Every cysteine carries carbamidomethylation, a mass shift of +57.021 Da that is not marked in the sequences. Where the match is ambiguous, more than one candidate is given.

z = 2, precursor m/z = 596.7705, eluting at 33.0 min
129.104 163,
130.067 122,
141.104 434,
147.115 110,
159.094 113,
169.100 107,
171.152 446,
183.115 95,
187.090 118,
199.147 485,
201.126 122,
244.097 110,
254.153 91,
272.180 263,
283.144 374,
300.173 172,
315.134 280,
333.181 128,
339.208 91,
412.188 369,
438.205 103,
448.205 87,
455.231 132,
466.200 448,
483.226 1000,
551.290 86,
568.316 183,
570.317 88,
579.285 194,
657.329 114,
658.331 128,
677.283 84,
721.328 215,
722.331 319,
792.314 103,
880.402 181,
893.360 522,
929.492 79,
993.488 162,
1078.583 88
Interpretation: LWTDNDDGEK
Confidence: 99%
Runners-up: -
PTMs: none; Molecular formula: C50H73N13O21; Monoisotopic mass: 1191.5044 Da; Error: +18.5 ppm; Bond coverage: 6 of 9; Stretches of unproven order: L1-W2, N5-D6, G8-E9
Peak labels:
129.104 163 "y1-H2O+",
130.067 122 "?",
141.104 434 "?",
147.115 110 "y1+",
159.094 113 "W immonium",
169.100 107 "?",
171.152 446 "?",
183.115 95 "?",
187.090 118 "?",
199.147 485 "?",
201.126 122 "?",
244.097 110 "?",
254.153 91 "?",
272.180 263 "a2+",
283.144 374 "?",
300.173 172 "b2+",
315.134 280 "?",
333.181 128 "y3+",
339.208 91 "?",
412.188 369 "?",
438.205 103 "?",
448.205 87 "y4+",
455.231 132 "?",
466.200 448 "?",
483.226 1000 "?",
551.290 86 "?",
568.316 183 "?",
570.317 88 "?",
579.285 194 "?",
657.329 114 "?",
658.331 128 "?",
677.283 84 "y6+",
721.328 215 "?",
722.331 319 "?",
792.314 103 "y7+",
880.402 181 "?",
893.360 522 "y8+",
929.492 79 "?",
993.488 162 "?",
1078.583 88 "?"

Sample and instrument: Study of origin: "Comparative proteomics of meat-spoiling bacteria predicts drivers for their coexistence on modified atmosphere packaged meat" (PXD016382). Recorded for this sample: material: bacterial cells; medium: meat simulation medium; time: exponential growth phase. Enzymatic digestion was performed using trypsin. Measured on Q Exactive HF-X (HCD).